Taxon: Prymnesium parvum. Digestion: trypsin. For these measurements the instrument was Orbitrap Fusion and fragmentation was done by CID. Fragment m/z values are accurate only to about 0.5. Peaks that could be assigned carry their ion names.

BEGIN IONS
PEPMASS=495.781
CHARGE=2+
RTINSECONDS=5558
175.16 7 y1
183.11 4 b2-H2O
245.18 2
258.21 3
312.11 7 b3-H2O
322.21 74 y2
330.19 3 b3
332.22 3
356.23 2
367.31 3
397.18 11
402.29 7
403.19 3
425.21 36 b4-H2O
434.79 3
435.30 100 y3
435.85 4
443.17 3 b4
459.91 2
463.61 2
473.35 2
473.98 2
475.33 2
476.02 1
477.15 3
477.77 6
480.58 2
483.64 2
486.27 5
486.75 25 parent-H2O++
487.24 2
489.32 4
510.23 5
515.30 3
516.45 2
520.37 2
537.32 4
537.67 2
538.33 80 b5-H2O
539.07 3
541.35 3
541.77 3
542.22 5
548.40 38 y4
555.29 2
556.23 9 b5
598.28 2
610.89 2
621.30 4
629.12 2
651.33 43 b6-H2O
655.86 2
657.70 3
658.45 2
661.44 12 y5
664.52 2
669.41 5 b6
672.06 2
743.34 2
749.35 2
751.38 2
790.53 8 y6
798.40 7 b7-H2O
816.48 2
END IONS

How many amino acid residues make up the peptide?
Its length is 8 residues.

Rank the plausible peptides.
1) EAELLLFR	0.99